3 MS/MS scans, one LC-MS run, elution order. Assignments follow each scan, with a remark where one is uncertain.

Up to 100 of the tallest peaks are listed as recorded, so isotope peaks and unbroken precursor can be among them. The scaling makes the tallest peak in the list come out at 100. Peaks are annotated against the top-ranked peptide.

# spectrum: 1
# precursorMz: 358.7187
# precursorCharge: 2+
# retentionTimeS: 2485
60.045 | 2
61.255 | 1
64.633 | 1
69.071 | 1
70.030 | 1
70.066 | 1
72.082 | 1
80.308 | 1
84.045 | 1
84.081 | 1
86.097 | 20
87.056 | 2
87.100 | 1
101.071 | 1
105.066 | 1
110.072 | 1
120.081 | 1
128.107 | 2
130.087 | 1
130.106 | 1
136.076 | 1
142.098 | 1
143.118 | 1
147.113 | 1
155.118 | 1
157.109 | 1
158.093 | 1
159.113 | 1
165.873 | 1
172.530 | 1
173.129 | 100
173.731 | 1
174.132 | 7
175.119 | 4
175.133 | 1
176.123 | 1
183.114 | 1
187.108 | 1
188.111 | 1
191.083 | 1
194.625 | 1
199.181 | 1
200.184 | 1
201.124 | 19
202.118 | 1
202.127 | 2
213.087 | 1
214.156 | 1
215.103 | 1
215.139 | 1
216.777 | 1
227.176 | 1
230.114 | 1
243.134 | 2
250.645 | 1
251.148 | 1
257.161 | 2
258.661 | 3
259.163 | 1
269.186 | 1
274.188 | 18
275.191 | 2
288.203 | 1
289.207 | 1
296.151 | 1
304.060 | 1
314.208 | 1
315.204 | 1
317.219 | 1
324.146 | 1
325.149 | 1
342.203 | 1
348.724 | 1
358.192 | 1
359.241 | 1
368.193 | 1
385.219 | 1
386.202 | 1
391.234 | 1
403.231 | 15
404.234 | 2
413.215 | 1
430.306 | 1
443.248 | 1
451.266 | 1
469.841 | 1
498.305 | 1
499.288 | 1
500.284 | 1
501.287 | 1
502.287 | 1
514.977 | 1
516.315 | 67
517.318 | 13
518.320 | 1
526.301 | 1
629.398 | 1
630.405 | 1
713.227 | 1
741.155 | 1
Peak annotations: nothing assigned
Proposed sequence: not identified

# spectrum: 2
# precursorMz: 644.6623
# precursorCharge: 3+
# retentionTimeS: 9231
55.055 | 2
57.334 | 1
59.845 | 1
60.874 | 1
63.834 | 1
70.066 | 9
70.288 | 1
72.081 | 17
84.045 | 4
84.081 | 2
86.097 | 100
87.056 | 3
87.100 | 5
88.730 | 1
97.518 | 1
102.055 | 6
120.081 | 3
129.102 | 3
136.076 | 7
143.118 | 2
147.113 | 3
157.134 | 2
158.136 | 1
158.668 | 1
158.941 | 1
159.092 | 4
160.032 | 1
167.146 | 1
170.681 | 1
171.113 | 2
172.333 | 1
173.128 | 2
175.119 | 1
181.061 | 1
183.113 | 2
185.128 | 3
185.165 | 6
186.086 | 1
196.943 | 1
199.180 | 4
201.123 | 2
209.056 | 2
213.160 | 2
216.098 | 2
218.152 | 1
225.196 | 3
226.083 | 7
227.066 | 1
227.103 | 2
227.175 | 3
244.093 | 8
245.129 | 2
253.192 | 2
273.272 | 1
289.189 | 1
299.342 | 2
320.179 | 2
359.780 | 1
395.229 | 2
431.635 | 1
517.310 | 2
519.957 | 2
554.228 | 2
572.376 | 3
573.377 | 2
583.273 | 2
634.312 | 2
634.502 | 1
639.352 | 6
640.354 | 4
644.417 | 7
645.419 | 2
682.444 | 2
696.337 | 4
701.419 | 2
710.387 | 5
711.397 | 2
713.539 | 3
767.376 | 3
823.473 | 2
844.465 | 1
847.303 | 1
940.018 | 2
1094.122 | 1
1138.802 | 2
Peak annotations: nothing assigned
Proposed sequence: unidentified

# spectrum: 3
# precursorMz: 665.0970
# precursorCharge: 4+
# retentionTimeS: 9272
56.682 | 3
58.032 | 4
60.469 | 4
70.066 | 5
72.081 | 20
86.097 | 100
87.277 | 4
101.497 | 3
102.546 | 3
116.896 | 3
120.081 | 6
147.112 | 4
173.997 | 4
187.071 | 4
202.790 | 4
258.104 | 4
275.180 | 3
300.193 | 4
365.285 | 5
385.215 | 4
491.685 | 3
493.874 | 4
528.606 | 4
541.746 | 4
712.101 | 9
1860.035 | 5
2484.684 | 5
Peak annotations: nothing assigned
Proposed sequence: not identified

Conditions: The sample under study is from Cryptococcus neoformans VNI. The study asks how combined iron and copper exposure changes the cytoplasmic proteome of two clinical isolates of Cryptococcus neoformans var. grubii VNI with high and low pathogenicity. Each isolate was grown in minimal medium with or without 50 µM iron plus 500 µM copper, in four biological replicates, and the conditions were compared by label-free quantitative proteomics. Sample details: strain: clinical isolate 2807 (VNI); material: cytoplasmic protein extract of yeast cells; medium: minimal medium. Digestion: trypsin. Measured on Q Exactive HF.